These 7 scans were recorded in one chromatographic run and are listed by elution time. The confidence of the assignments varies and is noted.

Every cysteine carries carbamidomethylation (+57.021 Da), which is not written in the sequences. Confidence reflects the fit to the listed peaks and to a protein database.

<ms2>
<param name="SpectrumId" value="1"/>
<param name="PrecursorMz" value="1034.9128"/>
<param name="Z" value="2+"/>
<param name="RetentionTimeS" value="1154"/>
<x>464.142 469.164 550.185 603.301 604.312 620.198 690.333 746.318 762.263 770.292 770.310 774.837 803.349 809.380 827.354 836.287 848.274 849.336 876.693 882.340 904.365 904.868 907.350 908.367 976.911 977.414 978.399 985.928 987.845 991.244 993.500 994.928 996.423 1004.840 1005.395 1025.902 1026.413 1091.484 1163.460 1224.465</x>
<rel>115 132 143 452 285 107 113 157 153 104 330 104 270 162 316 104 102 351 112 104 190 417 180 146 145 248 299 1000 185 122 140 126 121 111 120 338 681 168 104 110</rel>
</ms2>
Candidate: TCSDGGPSSELAHS[Phospho]PTNSGK
Posterior probability: 0.95
Close rivals: nothing close
Taxon: Homo sapiens
Peak labels:
464.142 → b4
603.301 → y6
746.318 → y14²⁺
762.263 → b8
770.310 → y7
774.837 → y15²⁺
803.349 → y16²⁺
809.380 → y8-H3PO4
904.365 → y18²⁺
907.350 → y8
978.399 → y9
985.928 → precursor-H3PO4²⁺
993.500 → y10-H3PO4
1025.902 → precursor-H2O²⁺
1026.413 → precursor-NH3²⁺
1091.484 → y10

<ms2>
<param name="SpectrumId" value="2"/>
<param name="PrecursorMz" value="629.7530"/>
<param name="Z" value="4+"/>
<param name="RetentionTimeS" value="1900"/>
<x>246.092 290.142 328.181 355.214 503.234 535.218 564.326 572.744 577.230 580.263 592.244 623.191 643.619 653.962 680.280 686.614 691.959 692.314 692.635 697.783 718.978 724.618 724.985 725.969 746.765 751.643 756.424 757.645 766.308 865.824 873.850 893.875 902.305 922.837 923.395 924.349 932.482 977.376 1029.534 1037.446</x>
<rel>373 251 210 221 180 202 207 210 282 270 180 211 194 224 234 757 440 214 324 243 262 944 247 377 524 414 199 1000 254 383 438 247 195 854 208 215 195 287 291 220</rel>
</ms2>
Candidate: NMVDLVNTHHLHSSS[Phospho]DDEDDR
Posterior probability: 0.40
Close rivals: NMVDLVNTHHLHS[Phospho]SSDDEDDR 0.25; NMVDLVNTHHLHSS[Phospho]SDDEDDR 0.20
Taxon: Homo sapiens
Peak labels (first sequence):
246.092 → b2
290.142 → y2
697.783 → y12-H3PO4²⁺
724.618 → y18³⁺
746.765 → y12²⁺
757.645 → y19³⁺
766.308 → y13-H3PO4²⁺
865.824 → y14²⁺
873.850 → y15-H3PO4²⁺
922.837 → y15²⁺
923.395 → y16-H3PO4²⁺
1037.446 → y18-H3PO4²⁺

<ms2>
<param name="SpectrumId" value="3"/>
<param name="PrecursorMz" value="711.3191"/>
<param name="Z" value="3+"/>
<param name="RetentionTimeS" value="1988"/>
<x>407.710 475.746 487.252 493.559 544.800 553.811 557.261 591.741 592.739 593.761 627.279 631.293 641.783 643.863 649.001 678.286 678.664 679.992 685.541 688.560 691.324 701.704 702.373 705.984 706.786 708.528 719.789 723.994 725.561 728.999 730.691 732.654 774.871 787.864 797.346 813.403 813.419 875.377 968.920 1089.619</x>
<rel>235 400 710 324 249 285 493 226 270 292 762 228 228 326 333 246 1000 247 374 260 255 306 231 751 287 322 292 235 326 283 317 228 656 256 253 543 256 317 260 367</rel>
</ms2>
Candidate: RNDNSILHPLGTCS[Phospho]PQDK
Posterior probability: 0.50
Close rivals: RNDNSILHPLGT[Phospho]CSPQDK 0.05
Peak labels (first sequence):
475.746 → b8²⁺
487.252 → y4
591.741 → y10²⁺
678.664 → precursor-H3PO4³⁺
813.419 → b7

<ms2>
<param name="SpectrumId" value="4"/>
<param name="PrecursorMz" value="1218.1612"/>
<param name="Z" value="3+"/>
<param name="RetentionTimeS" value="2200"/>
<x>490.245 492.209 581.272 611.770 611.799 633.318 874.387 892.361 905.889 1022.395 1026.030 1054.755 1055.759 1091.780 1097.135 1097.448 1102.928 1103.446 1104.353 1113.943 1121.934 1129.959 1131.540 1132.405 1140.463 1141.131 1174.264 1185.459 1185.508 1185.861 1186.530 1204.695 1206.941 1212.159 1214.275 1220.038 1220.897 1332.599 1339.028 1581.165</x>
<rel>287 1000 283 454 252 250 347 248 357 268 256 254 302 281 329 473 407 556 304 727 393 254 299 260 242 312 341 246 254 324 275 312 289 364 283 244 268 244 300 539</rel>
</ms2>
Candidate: SFEQPSSEASVEDSNQADVKSDEET[Phospho]DDGVDDLK
Posterior probability: 0.30
Close rivals: SFEQPSSEASVEDSNQADVKS[Phospho]DEETDDGVDDLK 0.10; SFEQPSSEAS[Phospho]VEDSNQADVKSDEETDDGVDDLK 0.05
Peak labels (first sequence):
490.245 → y4
492.209 → b4
892.361 → b8
1121.934 → y20-NH3²⁺
1185.508 → precursor-H3PO4³⁺
1212.159 → precursor-H2O³⁺
1581.165 → y29²⁺

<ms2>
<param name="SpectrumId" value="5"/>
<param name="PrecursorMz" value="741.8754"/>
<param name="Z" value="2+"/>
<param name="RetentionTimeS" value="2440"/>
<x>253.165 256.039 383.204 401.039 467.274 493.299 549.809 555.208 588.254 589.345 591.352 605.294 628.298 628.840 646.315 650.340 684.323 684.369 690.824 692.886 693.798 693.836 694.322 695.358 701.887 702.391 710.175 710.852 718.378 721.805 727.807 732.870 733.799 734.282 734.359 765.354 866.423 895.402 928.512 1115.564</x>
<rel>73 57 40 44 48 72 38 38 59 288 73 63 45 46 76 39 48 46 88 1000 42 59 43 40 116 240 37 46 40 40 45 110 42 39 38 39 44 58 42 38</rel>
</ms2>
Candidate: LRQS[Phospho]SLEPVAFR
Posterior probability: 0.75
Close rivals: LRQSS[Phospho]LEPVAFR 0.15
Taxon: Homo sapiens
Peak labels (first sequence):
253.165 → b2-NH3
467.274 → b4-H3PO4
589.345 → y5
646.315 → b11-NH3²⁺
692.886 → precursor-H3PO4²⁺
718.378 → y6
732.870 → precursor-H2O²⁺
765.354 → b6
1115.564 → y10-H3PO4

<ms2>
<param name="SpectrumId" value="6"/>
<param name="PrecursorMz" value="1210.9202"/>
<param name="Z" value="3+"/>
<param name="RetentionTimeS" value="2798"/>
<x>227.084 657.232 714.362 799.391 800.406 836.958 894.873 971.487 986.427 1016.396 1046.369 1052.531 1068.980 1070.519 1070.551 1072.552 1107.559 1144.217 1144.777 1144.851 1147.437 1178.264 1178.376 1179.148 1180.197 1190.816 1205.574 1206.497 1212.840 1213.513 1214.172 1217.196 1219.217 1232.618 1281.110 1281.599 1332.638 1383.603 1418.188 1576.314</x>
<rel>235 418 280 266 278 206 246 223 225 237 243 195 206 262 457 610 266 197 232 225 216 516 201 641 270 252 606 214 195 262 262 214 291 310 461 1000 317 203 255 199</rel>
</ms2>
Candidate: SLQQQDVTAVPMSPSSHS[Phospho]PEGRPPPLLPGGPVCK
Posterior probability: 0.35
Close rivals: SLQQQDVTAVPMS[Phospho]PSSHSPEGRPPPLLPGGPVCK 0.10; SLQQQDVTAVPMSPS[Phospho]SHSPEGRPPPLLPGGPVCK 0.05; SLQQQDVTAVPMSPSS[Phospho]HSPEGRPPPLLPGGPVCK 0.05
Peak labels (first sequence):
714.362 → y7
799.391 → b7
971.487 → b9
1052.531 → b10-H2O
1070.551 → b10
1144.217 → y32³⁺
1178.264 → precursor-H3PO4³⁺
1281.110 → y24²⁺

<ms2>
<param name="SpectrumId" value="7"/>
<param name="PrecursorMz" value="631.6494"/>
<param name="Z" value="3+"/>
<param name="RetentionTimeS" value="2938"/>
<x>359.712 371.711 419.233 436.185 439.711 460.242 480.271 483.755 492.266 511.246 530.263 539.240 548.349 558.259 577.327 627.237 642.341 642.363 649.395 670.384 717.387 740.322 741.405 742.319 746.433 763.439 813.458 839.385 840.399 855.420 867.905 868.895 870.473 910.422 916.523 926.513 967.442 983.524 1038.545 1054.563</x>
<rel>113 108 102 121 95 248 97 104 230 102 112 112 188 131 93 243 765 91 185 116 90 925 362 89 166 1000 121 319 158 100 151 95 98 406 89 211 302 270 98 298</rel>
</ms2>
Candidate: AIHLITNYGAVLS[Phospho]PSEK
Posterior probability: 0.95
Close rivals: nothing close
Taxon: Homo sapiens
Peak labels:
460.242 → y4
483.755 → b9-NH3²⁺
492.266 → b9²⁺
548.349 → b5
577.327 → b11²⁺
627.237 → y5
642.341 → y6-H3PO4
649.395 → b6
740.322 → y6
741.405 → y7-H3PO4
763.439 → b7
839.385 → y7
910.422 → y8
926.513 → b8
967.442 → y9
983.524 → b9
1054.563 → b10

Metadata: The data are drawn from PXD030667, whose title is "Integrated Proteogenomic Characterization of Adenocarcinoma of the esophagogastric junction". Taxon: Homo sapiens. Digest: trypsin. Recorded on autoflex.